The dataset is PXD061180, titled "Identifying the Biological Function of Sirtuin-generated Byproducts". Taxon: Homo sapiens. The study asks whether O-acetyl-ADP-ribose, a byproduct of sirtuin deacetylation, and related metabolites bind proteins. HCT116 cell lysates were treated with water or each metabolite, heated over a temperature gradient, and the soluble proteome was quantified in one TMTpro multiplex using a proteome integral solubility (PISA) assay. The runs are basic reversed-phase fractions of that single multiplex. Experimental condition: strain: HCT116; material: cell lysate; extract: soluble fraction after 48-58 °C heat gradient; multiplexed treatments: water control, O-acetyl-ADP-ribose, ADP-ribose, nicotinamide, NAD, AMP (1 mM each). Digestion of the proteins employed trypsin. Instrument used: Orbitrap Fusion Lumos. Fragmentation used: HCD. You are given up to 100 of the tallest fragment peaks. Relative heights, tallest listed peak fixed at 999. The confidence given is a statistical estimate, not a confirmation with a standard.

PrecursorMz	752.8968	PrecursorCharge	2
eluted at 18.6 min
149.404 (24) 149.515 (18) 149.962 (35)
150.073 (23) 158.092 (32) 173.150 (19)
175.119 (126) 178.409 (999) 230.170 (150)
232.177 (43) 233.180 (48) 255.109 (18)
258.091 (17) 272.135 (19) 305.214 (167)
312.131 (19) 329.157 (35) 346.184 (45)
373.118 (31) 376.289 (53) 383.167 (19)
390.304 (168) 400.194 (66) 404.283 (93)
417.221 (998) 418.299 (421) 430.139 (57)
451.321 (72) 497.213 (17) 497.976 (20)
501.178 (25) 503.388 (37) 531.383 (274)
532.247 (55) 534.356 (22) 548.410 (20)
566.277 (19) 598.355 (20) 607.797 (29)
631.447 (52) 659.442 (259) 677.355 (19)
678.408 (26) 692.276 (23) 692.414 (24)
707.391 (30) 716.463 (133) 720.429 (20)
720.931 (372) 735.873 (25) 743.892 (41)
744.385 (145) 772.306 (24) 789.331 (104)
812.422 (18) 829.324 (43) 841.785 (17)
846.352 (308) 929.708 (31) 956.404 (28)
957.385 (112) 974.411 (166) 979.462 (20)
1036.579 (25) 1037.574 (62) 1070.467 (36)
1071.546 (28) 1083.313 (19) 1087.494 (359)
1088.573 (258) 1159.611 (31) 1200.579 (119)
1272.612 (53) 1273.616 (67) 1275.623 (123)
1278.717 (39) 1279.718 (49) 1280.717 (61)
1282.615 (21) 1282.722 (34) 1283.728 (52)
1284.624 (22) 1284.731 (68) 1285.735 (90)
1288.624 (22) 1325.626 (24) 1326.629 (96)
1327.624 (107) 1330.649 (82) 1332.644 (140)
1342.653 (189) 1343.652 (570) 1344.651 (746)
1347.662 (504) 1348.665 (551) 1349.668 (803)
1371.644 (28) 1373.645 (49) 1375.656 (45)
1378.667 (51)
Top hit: [+304.2071]-LLQGPC[+57.0215]DAGNR [0.99]
Mods: a TMTpro tag on the N-terminus and carbamidomethylation on C6 | Elemental formula: C56[13C]7H106N18[15N]2O20S | Intensity explained: 39% | Backbone bonds with an ion: 9 of 10 | From protein: Protein unc-45 homolog A (UNC45A, Q9H3U1) | Residues: 421-431 | Protein's organism: Homo sapiens | Precursor neutral mass: 1503.779 Da | Cleavage: one end was not made by the enzyme | Order not shown by the fragments: G9-N10
Ions assigned:
- 158.092: y1-NH3
- 175.119: y1
- 272.135: y2-NH3
- 305.214: cleaved tag
- 329.157: y3-NH3
- 346.184: y3
- 373.118: PC[+57.0215]D internal
- 390.304: a1
- 400.194: y4-NH3
- 417.221: y4
- 418.299: b1
- 430.139: GPC[+57.0215]D internal
- 501.178: PC[+57.0215]DAG internal
- 503.388: a2
- 531.383: b2
- 532.247: y5
- 631.447: a3
- 659.442: b3
- 692.276: y6
- 716.463: b4
- 743.892: parent-H2O 2+
- 744.385: parent-NH3 2+
- 772.306: y7-NH3
- 789.331: y7
- 829.324: y8-NH3
- 846.352: y8
- 956.404: y9-H2O
- 957.385: y9-NH3
- 974.411: y9
- 1070.467: y10-NH3
- 1071.546: b7-NH3
- 1087.494: y10
- 1088.573: b7
- 1159.611: b8